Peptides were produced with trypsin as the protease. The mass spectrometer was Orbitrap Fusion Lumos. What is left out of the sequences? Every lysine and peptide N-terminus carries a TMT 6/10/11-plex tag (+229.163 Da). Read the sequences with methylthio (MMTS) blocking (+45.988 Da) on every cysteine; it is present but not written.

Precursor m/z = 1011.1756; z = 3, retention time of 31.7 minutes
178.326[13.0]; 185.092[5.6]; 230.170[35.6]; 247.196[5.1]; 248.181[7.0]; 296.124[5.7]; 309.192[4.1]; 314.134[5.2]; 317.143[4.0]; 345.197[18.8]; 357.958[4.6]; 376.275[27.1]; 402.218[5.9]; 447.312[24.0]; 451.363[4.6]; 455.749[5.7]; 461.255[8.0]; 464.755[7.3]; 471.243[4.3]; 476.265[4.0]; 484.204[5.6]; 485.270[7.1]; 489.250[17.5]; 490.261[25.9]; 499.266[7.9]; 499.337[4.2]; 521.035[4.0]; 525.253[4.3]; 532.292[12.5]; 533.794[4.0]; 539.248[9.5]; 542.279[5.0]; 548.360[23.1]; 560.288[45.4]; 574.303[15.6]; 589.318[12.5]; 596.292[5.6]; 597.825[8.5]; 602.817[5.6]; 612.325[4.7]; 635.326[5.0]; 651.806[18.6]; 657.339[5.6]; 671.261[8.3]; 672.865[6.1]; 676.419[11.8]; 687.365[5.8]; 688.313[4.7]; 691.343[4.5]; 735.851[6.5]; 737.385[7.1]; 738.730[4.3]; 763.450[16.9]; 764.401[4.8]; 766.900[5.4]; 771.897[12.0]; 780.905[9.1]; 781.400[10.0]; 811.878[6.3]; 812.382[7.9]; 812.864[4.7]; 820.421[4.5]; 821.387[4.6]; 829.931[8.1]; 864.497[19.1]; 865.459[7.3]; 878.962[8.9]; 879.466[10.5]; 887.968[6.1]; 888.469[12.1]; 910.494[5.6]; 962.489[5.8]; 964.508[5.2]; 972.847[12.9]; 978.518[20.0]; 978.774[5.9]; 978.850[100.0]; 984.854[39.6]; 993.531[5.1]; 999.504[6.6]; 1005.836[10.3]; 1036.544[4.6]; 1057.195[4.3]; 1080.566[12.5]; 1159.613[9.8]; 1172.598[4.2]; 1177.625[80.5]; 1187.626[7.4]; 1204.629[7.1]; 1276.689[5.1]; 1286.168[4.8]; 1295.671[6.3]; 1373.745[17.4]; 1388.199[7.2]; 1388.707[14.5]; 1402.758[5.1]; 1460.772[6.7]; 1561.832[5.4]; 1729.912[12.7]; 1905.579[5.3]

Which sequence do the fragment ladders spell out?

At charge 3+, a precursor m/z of 1011.1756 gives a neutral mass of 3030.505 Da.

For the y series, read from the C-terminus and start from water plus a proton (19.018):
y1 376.275: +357.257 = K(+229.16)
y2 447.312: +71.037 = A
y3 548.360: +101.048 = T
y4 676.419: +128.059 = Q
y5 763.450: +87.031 = S
y6 864.497: +101.047 = T
y7 993.531: +129.034 = E
y8 1080.566: +87.035 = S
y9 1177.625: +97.059 = P
y10 1276.689: +99.064 = V
y11 1373.745: +97.056 = P
y12 1460.772: +87.027 = S
y13 1561.832: +101.060 = T
y15 1729.912: +168.080 = a gap that fits A + P (order open)
Subtracting the last y ion from MH+: 1301.60 = a gap (residues unknown)

b ions in order from the N-terminus, measured from a proton (1.007):
b1 345.197: +344.190 = D with the terminal +229.16
b2 402.218: +57.021 = G
b3 489.250: +87.032 = S
b4 560.288: +71.038 = A
b5 657.339: +97.051 = P
b7 910.494: +253.155 = a gap that fits P + R (order open)

Given the precursor mass, the b ion at 910.494 and the y ion at 1729.912 break bonds that are 392.11 apart: a gap (residues unknown)

Result: DGSAP[gap 253.155][gap 392.11][gap 168.080]TSPVPSETSQTAK, incomplete where a mass is shown.

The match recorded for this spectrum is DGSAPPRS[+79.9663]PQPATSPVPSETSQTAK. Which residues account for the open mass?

- PR: calculated 253.154, observed 253.155
- S[+79.9663]PQ: calculated 392.110, observed 392.11
- PA: calculated 168.090, observed 168.080
Calculated mass 3030.507 Da; observed 3030.505 Da.

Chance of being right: 0.99
Fragment ions: 185.092: internal SP | 230.170: intact tag | 296.124: internal PSE-H2O | 314.134: internal PSE | 317.143: internal TSQ | 345.197: b1 | 376.275: y1 | 402.218: b2 | 447.312: y2 | 455.749: b7 2+ | 461.255: a3 | 471.243: b3-H2O | 489.250: b3 | 490.261: b8-H3PO4 2+ | 532.292: a4 | 539.248: b8 2+ | 542.279: b4-H2O | 548.360: y3 | 560.288: b4 | 589.318: y9 2+ | 602.817: b10-H3PO4 2+ | 651.806: b10 2+ | 657.339: b5 | 676.419: y4 | 735.851: b12 2+ | 737.385: b13-H3PO4 2+ | 763.450: y5 | 780.905: b14-H3PO4 2+ | 781.400: b14-H3PO4 2+ M+1 | 864.497: y6 | 865.459: y15 2+ | 878.962: b16-H3PO4 2+ | 879.466: b16-H3PO4 2+ M+1 | 910.494: b7 | 978.518: parent-H3PO4 3+ | 993.531: y7 | 1080.566: y8 | 1159.613: y9-H2O | 1177.625: y9 | 1187.626: y21-H3PO4 2+ | 1204.629: b10-H3PO4 | 1276.689: y10 | 1373.745: y11 | 1460.772: y12 | 1561.832: y13 | 1729.912: y15